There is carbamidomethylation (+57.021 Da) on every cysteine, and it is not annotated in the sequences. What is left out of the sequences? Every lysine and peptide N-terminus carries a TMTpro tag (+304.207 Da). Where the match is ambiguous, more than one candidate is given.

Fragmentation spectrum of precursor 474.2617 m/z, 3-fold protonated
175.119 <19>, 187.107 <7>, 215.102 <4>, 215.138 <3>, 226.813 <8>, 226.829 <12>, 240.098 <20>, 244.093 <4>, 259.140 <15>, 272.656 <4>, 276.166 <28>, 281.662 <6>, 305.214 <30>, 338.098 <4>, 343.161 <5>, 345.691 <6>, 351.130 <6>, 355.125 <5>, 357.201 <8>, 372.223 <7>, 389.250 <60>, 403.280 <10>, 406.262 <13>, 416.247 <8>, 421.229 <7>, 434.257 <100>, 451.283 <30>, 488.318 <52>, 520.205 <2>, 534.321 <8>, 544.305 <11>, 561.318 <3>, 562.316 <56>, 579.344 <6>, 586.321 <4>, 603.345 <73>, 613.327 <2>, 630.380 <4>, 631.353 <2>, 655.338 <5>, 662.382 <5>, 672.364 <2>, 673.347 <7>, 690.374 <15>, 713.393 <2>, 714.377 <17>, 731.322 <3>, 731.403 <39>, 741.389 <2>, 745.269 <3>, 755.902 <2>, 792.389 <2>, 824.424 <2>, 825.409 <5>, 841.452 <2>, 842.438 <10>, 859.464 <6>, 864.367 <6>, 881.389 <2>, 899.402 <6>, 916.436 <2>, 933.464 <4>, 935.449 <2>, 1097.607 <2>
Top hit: EQQQDVITR
Chance of being right: 99%
Other possibilities: none in contention
PTMs: only the fixed ones
Formula: C53[13C]7H102N16[15N]2O21
Monoisotopic mass: 1419.7642 Da
Mass error: -0.7 ppm
Explained intensity: 78%
Measured neutral mass: 1419.763 Da
Identified fragments: {"y1": 175.119, "int DV-CO": 187.107, "int DV": 215.102, "int IT": 215.138, "int QD": 244.093, "y2-NH3": 259.140, "y2": 276.166, "whole tag": 305.214, "int QDV": 343.161, "y6-H2O^2": 357.201, "y3-NH3": 372.223, "y3": 389.250, "a1": 406.262, "y7-H2O^2": 421.229, "b1": 434.257, "y4": 488.318, "a2": 534.321, "b2-H2O": 544.305, "b2": 562.316, "y5-NH3": 586.321, "y5": 603.345, "a3": 662.382, "b3-H2O": 672.364, "b3-NH3": 673.347, "b3": 690.374, "y6-H2O": 713.393, "y6-NH3": 714.377, "y6": 731.403, "y7-H2O": 841.452, "y7-NH3": 842.438, "y7": 859.464, "b5-NH3": 916.436, "b5": 933.464}

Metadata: Protein digestion was performed with trypsin. The instrument used was Orbitrap Fusion Lumos.